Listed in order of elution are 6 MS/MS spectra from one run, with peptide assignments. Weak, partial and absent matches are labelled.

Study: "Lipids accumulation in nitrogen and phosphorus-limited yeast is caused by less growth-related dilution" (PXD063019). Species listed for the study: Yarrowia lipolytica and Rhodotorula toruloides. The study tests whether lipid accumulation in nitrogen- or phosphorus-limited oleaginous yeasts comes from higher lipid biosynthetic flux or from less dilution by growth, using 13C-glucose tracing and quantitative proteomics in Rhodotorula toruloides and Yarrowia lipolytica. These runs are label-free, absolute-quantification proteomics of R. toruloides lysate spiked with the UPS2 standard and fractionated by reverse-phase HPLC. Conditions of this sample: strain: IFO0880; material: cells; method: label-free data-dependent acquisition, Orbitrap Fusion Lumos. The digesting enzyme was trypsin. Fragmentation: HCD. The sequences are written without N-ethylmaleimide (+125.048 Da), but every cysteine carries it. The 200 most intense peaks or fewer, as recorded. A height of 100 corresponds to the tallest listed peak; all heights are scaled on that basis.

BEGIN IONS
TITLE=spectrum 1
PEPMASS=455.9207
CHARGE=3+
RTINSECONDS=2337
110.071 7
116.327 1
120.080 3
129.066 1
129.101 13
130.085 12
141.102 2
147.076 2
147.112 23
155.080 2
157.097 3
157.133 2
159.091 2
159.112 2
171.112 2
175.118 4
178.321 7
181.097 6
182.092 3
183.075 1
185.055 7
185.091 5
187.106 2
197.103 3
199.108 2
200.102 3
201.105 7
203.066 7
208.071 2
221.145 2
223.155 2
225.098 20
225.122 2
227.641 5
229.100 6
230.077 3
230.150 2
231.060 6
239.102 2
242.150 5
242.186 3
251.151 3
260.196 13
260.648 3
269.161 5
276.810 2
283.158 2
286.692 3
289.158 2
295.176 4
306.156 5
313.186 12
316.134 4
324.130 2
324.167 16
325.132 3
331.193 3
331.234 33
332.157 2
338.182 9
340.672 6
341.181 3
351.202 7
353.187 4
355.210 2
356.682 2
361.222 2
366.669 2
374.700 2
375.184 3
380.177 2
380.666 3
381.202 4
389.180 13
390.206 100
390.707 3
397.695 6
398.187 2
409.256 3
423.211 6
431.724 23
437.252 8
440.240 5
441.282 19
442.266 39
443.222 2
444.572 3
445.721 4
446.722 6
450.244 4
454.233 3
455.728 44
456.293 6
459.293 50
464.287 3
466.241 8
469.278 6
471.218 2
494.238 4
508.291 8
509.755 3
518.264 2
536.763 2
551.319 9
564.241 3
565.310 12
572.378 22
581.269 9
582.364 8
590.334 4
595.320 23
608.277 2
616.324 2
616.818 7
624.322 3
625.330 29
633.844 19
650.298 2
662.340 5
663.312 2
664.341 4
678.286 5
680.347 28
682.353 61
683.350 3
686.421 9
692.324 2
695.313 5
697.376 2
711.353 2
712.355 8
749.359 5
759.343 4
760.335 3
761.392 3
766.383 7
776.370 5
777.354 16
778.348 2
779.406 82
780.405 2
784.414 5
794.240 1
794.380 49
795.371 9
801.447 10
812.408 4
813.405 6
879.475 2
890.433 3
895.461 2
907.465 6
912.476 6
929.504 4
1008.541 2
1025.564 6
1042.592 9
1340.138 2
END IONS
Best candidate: VSHLQDNIQALK (high, 99%)
Annotated peaks:
Imm-H 110.071
y(1)-18 129.101
y(1)-17 130.085
y(1) 147.112
a(2) 159.112
b(2) 187.106
internal SH-28 197.103
internal QA 200.102
internal HL-28 223.155
internal SH 225.098
internal DN 230.077
y(4)^2 230.150
internal LQ 242.150
y(2)-18 242.186
internal HL 251.151
y(2) 260.196
b(5)^2 283.158
y(5)^2 286.692
b(3)-18 306.156
internal IQA 313.186
b(3) 324.167
y(3) 331.234
b(6)-17^2 332.157
internal SHL 338.182
b(6)^2 340.672
b(7)-17^2 389.180
b(7)^2 397.695
a(4) 409.256
b(4) 437.252
y(4)-18 441.282
y(4)-17 442.266
b(8)-17^2 445.721
precursor-17^3 450.244
b(8)^2 454.233
y(4) 459.293
internal SHLQ 466.241
internal LQDN 471.218
internal HLQD 494.238
b(9)-17^2 509.755
b(9)^2 518.264
b(5) 565.310
y(5) 572.378
y(10)^2 590.334
y(11)-17^2 625.330
y(11)^2 633.844
b(6)-17 663.312
y(6) 686.421
a(7) 766.383
b(7)-18 776.370
b(7)-17 777.354
y(7)-17 784.414
b(7) 794.380
y(7) 801.447
a(8) 879.475
b(8)-17 890.433
b(8) 907.465
y(8)-17 912.476
y(8) 929.504
y(9)-17 1025.564
y(9) 1042.592
Probably co-isolated: MPSSFSVR, 2+, precursor 455.73. Ions: y(1) 175.118, b(2) 229.100, b(3) 316.134, y(3) 361.222, y(4) 508.291, y(5) 595.320, y(6) 682.353, y(7) 779.406

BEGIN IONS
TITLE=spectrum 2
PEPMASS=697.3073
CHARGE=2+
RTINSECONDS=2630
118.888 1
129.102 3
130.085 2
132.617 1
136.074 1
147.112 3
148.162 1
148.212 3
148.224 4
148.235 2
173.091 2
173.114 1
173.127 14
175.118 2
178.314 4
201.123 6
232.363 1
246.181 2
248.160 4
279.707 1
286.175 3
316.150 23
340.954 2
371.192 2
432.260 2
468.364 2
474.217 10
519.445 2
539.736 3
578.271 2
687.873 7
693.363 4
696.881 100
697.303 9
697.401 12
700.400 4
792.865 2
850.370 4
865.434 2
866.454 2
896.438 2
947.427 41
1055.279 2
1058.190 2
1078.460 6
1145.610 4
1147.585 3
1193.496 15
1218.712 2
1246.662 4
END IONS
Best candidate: SIDMPSEEAMQR (fairly high, 90%)
Annotated peaks:
a(2) 173.127
y(1) 175.118
b(2) 201.123
b(3) 316.150
y(8)^2 474.217
y(9)^2 539.736
precursor^2 697.303
y(7) 850.370
y(8) 947.427
y(9) 1078.460
y(10) 1193.496

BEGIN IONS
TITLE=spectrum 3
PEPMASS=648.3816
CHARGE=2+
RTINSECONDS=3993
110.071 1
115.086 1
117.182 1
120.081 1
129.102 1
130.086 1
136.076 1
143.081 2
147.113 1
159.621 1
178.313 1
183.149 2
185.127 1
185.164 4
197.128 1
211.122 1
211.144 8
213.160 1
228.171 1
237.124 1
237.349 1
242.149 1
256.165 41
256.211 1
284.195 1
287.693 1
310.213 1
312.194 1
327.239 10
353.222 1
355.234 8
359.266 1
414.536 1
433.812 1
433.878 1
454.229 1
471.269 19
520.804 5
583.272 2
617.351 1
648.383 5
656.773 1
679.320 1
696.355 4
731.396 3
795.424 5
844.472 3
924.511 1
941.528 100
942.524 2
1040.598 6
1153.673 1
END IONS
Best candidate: AALVPLNEELVK (fairly high, 90%)
Annotated peaks:
a(2) 115.086
y(1)-18 129.102
y(1)-17 130.086
b(2) 143.081
y(1) 147.113
internal PL-28 183.149
internal AL 185.127
internal LV-28 185.164
internal VP 197.128
internal PL 211.144
internal LV 213.160
a(3) 228.171
b(3) 256.165
internal ALV 284.195
internal LVP 310.213
a(4) 327.239
b(4) 355.234
y(3) 359.266
internal PLNE 454.229
y(8)^2 471.269
y(9)^2 520.804
internal PLNEE 583.272
y(5) 617.351
precursor^2 648.383
internal PLNEEL 696.355
y(6) 731.396
y(7) 844.472
y(8)-17 924.511
y(8) 941.528
y(8) 13C 942.524
y(9) 1040.598
y(10) 1153.673

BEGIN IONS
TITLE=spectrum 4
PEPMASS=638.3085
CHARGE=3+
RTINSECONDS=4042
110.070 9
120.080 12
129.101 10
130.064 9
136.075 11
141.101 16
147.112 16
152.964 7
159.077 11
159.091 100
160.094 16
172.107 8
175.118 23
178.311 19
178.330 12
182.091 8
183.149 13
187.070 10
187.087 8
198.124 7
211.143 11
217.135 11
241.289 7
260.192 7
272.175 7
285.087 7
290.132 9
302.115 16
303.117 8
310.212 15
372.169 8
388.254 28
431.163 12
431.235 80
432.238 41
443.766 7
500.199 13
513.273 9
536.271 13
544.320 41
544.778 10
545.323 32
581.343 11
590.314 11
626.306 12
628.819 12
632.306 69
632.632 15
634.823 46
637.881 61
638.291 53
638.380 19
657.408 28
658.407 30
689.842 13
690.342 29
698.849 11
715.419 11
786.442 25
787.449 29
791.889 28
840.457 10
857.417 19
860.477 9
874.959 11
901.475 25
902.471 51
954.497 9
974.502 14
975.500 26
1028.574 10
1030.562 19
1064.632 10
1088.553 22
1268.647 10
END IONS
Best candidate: QAMWQGWANHLSDAGIK (high, 99%)
Annotated peaks:
Imm-H 110.070
y(1)-18 129.101
y(1) 147.112
Imm-W 159.091
Imm-W 13C 160.094
a(2) 172.107
b(2)-18 182.091
y(2) 260.192
internal WQG 372.169
y(4) 388.254
b(4)-17 500.199
y(10)^2 513.273
y(6) 590.314
y(12)-17^2 626.306
precursor-18^3 632.306
precursor-17^3 632.632
y(12)^2 634.823
y(13)-18^2 689.842
y(13)-17^2 690.342
y(13)^2 698.849
y(14)^2 791.889
y(8) 840.457
y(15)^2 857.417
y(9) 954.497
y(12) 1268.647
Probably co-isolated: GEWDELLGQAR, 2+, precursor 637.31. Ions: y(1) 175.118, b(2) 187.070, y(4) 431.235, y(5) 544.320, y(6) 657.408, y(7) 786.442, y(8) 901.475

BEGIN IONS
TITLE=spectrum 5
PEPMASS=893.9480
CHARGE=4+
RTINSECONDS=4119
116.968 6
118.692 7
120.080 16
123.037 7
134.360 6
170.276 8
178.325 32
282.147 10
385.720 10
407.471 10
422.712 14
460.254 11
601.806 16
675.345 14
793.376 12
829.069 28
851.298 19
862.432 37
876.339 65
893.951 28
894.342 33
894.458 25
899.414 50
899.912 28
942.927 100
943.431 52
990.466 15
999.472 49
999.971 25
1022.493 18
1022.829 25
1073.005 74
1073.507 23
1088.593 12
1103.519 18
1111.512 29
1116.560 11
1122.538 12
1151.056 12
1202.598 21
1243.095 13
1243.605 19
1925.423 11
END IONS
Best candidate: LLPPSPPPTSTPSGVFISPDSHLHPSVYSNMGEK (low, 45%); or LLPPSPPPTSTPSGVFLSPDSHLHPSVYSNMGEK (low, 45%)
The sequence fits with Ile and with Leu.
Annotated peaks for the first candidate:
Imm-F 120.080
internal PPS 282.147
y(14)^2 793.376
y(23)^3 829.069
precursor^4 893.951
y(16)^2 899.414
y(16)^2 13C 899.912
y(17)^2 942.927
y(17)^2 13C 943.431
y(18)-18^2 990.466
y(18)^2 999.472
y(18)^2 13C 999.971
y(29)^3 1022.493
y(29)^3 13C 1022.829
y(19)^2 1073.005
y(19)^2 13C 1073.507
b(11) 1088.593
y(10) 1111.512
y(20)^2 1122.538
y(21)^2 1151.056
y(23)^2 1243.095
y(23)^2 13C 1243.605

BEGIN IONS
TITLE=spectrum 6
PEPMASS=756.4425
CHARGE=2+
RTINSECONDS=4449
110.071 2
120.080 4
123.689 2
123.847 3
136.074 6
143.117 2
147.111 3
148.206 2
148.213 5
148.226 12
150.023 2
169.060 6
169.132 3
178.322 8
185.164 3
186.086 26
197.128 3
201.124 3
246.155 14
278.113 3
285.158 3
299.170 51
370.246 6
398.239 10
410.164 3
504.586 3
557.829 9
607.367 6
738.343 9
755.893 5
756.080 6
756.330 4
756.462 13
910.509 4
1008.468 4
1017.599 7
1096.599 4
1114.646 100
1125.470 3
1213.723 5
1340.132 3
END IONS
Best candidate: GQLVPSASAALLASVK (fairly high, 90%)
Annotated peaks:
y(1) 147.111
b(2)-17 169.060
internal VP-28 169.132
b(2) 186.086
internal VP 197.128
b(3) 299.170
a(4) 370.246
b(4) 398.239
y(12)^2 557.829
y(13)^2 607.367
y(11) 1017.599
y(12) 1114.646
y(13) 1213.723